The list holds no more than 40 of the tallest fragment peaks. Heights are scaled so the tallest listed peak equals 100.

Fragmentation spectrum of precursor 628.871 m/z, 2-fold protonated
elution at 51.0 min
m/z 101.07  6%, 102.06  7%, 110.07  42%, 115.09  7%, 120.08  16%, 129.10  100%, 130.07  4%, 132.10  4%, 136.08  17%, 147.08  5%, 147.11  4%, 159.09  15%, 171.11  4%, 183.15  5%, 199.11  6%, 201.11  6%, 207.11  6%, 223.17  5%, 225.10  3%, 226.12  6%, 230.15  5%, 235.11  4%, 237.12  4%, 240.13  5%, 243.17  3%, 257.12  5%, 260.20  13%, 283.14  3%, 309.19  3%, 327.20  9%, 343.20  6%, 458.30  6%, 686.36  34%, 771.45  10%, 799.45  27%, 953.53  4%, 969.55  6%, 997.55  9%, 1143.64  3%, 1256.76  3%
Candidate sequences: {"RLWTEIPTKI": "90%"}
Modifications: none
Chemical formula: C59H97N15O15
Calculated mass: 1255.7289 Da
Intensity explained: 34%
Bond coverage: 4 of 9
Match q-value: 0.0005
Source protein: Inositol 1,4,5-trisphosphate-gated calcium channel ITPR2 (ITPR2, Q14571)
Position in protein: 802-811
Protein's organism: Homo sapiens
Neutral mass: 1255.727 Da
Matched peaks:
102.06: Imm-E
132.10: y1
159.09: Imm-W
243.17: y2-NH3
260.20: y2
309.19: internal PTK-H2O
327.20: internal PTK
458.30: y4
686.36: b5
771.45: a6
799.45: b6
969.55: a8
997.55: b8

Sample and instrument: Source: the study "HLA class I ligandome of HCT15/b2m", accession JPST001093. Biological source: Homo sapiens. These peptides were analyzed without prior protease digestion. The spectra were recorded on Q Exactive.